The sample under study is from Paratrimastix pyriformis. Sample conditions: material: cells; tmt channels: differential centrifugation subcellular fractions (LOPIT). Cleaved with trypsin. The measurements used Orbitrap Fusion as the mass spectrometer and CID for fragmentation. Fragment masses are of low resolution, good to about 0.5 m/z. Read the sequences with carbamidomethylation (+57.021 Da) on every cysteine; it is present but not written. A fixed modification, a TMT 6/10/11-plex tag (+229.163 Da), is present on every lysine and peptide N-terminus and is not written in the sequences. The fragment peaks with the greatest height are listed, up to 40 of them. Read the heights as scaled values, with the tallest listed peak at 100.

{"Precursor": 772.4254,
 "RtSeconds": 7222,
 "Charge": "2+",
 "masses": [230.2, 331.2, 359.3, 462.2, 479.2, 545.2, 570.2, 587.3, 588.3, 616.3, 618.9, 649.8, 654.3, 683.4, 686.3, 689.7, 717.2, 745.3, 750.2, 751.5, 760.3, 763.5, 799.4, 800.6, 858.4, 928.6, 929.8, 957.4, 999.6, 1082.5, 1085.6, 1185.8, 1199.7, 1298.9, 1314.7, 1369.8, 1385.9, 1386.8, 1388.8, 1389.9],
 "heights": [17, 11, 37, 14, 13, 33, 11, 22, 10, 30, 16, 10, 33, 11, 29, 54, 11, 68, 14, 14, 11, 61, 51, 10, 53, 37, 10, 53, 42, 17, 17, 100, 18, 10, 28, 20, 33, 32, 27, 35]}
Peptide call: EWAELVQNVAR, very high, 99%
Intensity explained: 62%
Precursor neutral mass: 1542.836 Da
Ions assigned:
- 331.2: a1+
- 359.3: b1+
- 545.2: b2+
- 570.2: y5-NH3+
- 587.3: y5+
- 616.3: b3+
- 686.3: y6+
- 745.3: b4+
- 763.5: precursor-H2O++
- 799.4: y7+
- 800.6: y7+ M+1
- 858.4: b5+
- 928.6: y8+
- 957.4: b6+
- 999.6: y9+
- 1085.6: b7+
- 1185.8: y10+
- 1199.7: b8+
- 1369.8: b10+